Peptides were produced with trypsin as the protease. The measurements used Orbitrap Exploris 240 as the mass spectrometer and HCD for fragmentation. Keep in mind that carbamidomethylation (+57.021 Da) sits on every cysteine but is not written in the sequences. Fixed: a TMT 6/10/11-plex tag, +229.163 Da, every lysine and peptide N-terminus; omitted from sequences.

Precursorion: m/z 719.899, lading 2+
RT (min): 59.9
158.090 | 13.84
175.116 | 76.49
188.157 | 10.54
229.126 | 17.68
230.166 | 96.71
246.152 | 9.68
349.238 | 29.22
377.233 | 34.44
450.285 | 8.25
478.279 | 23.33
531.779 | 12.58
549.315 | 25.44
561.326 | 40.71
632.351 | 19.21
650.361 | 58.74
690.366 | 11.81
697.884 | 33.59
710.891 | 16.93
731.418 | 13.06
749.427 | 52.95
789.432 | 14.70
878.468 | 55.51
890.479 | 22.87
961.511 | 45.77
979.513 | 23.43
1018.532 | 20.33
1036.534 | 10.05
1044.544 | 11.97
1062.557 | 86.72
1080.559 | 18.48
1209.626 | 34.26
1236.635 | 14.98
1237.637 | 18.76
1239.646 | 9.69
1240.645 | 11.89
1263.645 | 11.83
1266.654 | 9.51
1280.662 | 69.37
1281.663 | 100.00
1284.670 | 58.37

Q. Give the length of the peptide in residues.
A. Peptide length = 11 residues.

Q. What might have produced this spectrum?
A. FTATVETTIAR
Reliability: near certain, 99%

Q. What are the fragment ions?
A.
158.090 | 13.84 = y1-NH3
175.116 | 76.49 = y1
188.157 | 10.54 = none
229.126 | 17.68 = y2-NH3
230.166 | 96.71 = intact tag
246.152 | 9.68 = y2
349.238 | 29.22 = a1
377.233 | 34.44 = b1
450.285 | 8.25 = a2
478.279 | 23.33 = b2
531.779 | 12.58 = none
549.315 | 25.44 = b3
561.326 | 40.71 = y5
632.351 | 19.21 = b4-H2O
650.361 | 58.74 = b4
690.366 | 11.81 = y6
697.884 | 33.59 = none
710.891 | 16.93 = p-H2O²⁺
731.418 | 13.06 = b5-H2O
749.427 | 52.95 = b5
789.432 | 14.70 = y7
878.468 | 55.51 = b6
890.479 | 22.87 = y8
961.511 | 45.77 = b7-H2O
979.513 | 23.43 = b7
1018.532 | 20.33 = none
1036.534 | 10.05 = none
1044.544 | 11.97 = y10-H2O
1062.557 | 86.72 = b8-H2O
1080.559 | 18.48 = b8
1209.626 | 34.26 = none
1236.635 | 14.98 = none
1237.637 | 18.76 = none
1239.646 | 9.69 = none
1240.645 | 11.89 = none
1263.645 | 11.83 = none
1266.654 | 9.51 = none
1280.662 | 69.37 = none
1281.663 | 100.00 = none
1284.670 | 58.37 = none

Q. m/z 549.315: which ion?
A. What appears at m/z 549.315 is b3, namely the first 3 residues (FTA), charge 1+.

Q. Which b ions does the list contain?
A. b1, b2, b3, b4, b5, b6, b7 and b8.